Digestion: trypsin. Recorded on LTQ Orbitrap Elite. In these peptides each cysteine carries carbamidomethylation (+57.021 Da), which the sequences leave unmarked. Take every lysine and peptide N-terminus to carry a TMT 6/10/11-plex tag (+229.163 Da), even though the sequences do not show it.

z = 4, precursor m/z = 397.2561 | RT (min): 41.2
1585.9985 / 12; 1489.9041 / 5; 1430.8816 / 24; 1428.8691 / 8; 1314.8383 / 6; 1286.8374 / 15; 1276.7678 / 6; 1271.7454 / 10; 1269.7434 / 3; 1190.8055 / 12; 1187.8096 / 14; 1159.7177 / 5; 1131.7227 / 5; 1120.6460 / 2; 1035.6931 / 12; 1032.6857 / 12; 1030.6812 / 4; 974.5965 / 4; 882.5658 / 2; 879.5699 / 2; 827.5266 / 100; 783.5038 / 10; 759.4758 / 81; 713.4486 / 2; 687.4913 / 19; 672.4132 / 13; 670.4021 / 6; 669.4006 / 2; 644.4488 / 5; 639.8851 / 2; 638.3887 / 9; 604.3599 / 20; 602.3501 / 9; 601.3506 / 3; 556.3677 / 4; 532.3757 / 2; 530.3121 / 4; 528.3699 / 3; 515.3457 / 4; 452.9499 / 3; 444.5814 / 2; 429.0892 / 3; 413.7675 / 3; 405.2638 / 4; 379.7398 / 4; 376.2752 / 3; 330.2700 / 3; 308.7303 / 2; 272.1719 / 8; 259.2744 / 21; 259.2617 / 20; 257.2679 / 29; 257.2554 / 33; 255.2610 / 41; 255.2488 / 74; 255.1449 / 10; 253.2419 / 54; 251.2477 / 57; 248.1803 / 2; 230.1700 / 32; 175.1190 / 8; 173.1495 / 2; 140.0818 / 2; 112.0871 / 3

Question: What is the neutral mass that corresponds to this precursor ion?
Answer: Neutral mass: 1584.995 Da; formula: (m/z − 1.00728) × 4.

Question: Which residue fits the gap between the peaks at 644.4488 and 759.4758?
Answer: The step is 115.0270; aspartate (D) has residue mass 115.0269 and matches it.

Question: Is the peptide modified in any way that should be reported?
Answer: No, none.

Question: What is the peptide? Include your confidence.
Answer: GKDPTKPR
P(correct): 95%
Also possible: -

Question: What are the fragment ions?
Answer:
112.0871,Imm-R-NH3
175.1190,y1
230.1700,tag ion
255.1449,y2-NH3
272.1719,y2
405.2638,y5-H2O^2
556.3677,PTK internal
644.4488,b2
713.4486,y4-NH3
759.4758,b3
827.5266,y5
1286.8374,a6
1314.8383,b6
1585.9985,parent

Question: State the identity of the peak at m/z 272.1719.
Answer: The ion y2 accounts for m/z 272.1719: the last 2 residues (PR), charge 1+.

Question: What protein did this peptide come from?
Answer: High mobility group protein B1-like (A0A3Q2CZM1), residues 2 to 9.

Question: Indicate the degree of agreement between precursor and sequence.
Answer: theoretical_mz=397.2553; error=+2.1 ppm.

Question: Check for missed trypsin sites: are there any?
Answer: 1 (after K2).